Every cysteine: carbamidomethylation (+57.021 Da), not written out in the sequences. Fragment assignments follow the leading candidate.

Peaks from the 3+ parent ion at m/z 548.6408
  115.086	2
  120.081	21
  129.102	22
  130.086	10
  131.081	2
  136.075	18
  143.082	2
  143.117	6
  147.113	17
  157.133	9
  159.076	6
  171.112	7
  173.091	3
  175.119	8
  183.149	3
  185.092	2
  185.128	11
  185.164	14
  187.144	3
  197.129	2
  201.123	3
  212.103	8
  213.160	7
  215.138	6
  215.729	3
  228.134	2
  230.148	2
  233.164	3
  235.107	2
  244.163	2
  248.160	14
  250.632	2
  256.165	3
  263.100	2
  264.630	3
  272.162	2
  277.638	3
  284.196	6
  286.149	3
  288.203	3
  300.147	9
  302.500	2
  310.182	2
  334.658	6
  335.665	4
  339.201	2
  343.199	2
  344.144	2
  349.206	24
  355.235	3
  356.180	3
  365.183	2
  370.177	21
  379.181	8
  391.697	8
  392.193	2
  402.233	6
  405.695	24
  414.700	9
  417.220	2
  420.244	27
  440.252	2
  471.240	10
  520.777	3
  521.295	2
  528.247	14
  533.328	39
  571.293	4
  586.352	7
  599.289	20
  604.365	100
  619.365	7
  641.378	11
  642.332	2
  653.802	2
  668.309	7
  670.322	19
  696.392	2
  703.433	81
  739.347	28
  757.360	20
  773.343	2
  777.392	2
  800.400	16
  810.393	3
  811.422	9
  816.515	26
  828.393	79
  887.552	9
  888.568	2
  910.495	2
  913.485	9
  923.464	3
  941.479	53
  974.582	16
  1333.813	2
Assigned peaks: 147.113 y1, 248.160 y2, 349.206 y3, 420.244 y4, 533.328 y5, 604.365 y6, 703.433 y7, 816.515 y8, 887.552 y9, 974.582 y10, 528.247 b4, 264.630 b4^2, 599.289 b5, 300.147 b5^2, 670.322 b6, 335.665 b6^2, 757.360 b7, 379.181 b7^2, 828.393 b8, 414.700 b8^2, 941.479 b9, 471.240 b9^2, 520.777 b10^2, 129.102 y1-H2O, 130.086 y1-NH3, 230.148 y2-H2O, 402.233 y4-H2O, 586.352 y6-H2O, 739.347 b7-H2O, 370.177 b7-H2O^2, 810.393 b8-H2O, 405.695 b8-H2O^2, 923.464 b9-H2O, 571.293 a5, 642.332 a6, 800.400 a8, 913.485 a9, 115.086 int(AA-CO), 131.081 int(AS-CO), 143.082 int(AA), 143.117 int(VA-CO), 157.133 int(AL-CO), 159.076 int(AS), 171.112 int(VA), 173.091 int(AT), 185.128 int(AL), 185.164 int(LV-CO), 213.160 int(LV), 256.165 int(ALA), 272.162 int(SAL), 284.196 int(ALV), 343.199 int(ASAL), 355.235 int(ALVA)
Possible peptides:
- DRQQAASALVALATTK | firm, 99%
PTMs: none
Monoisotopic mass: 1642.9002 Da
Share of listed intensity explained: 82%
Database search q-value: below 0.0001
Source protein: Uncharacterized protein (A0A7M7LJE6)
Organism: Nasonia vitripennis
Measured neutral mass: 1642.901 Da

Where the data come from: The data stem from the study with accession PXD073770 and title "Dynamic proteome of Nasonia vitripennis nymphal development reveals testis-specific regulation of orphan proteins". The sample material stems from Nasonia vitripennis. Proteins were proteolysed with trypsin. The mass spectrometer used for acquisition was Q Exactive HF.